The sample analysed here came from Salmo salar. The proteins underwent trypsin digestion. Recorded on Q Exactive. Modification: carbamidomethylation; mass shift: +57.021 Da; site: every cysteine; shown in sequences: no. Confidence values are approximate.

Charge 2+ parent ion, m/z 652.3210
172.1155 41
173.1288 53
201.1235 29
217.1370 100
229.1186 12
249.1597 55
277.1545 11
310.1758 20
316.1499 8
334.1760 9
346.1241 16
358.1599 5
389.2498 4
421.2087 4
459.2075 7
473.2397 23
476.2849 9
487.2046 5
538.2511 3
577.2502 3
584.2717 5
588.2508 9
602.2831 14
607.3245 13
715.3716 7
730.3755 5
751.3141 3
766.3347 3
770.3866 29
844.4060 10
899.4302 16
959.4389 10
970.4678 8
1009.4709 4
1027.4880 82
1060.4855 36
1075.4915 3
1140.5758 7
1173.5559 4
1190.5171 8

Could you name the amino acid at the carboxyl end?
R = arginine.

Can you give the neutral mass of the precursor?
1302.627 Da = 2 × (m/z − 1.00728).

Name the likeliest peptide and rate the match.
* YLGAEYMSTIR: 99%

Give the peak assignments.
mz,ion
249.16,a2+
277.15,b2+
334.18,b3+
389.25,y3+
476.28,y4+
607.32,y5+
770.39,y6+
899.43,y7+
970.47,y8+
1009.47,y9-H2O+
1027.49,y9+
1140.58,y10+